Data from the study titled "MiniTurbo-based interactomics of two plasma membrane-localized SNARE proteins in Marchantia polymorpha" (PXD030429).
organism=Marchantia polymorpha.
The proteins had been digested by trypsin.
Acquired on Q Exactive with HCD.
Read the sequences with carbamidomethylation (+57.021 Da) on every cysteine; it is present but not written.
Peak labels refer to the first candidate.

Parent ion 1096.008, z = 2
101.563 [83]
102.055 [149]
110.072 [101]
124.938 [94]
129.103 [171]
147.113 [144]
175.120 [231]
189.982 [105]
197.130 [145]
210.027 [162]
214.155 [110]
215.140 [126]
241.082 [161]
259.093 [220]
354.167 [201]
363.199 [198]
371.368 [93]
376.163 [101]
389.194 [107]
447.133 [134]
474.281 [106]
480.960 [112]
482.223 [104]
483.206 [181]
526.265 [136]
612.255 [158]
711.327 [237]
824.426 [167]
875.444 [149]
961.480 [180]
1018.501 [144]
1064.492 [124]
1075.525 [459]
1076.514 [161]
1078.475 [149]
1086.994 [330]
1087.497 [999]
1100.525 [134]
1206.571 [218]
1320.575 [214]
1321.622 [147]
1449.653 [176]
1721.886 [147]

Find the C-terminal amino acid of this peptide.
Arginine, symbol R.

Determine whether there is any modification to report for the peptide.
No.

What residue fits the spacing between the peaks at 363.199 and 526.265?
With a residue mass of 163.063, tyrosine (Y) matches the gap of 163.066.

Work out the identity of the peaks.
y1 (175.120), y3 (363.199), y4 (526.265), y7 (824.426), y8 (961.480), y9 (1018.501), y10 (1075.525), y11 (1206.571), y13 (1449.653), b3-NH3 (354.167), b4-H2O (482.223), b4-NH3 (483.206), b5-NH3 (612.255), a2 (214.155), prec-H2O 2+ (1086.994), prec-NH3 2+ (1087.497), internal-EE-H2O (241.082), internal-EE (259.093), E immonium (102.055), H immonium (110.072)

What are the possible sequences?
QLEEEIENMGGHLNAYTSR [0.99]

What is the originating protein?
mitochondrial processing peptidase (AXG93_3873s1270, A0A176VI01), residues 119 to 137.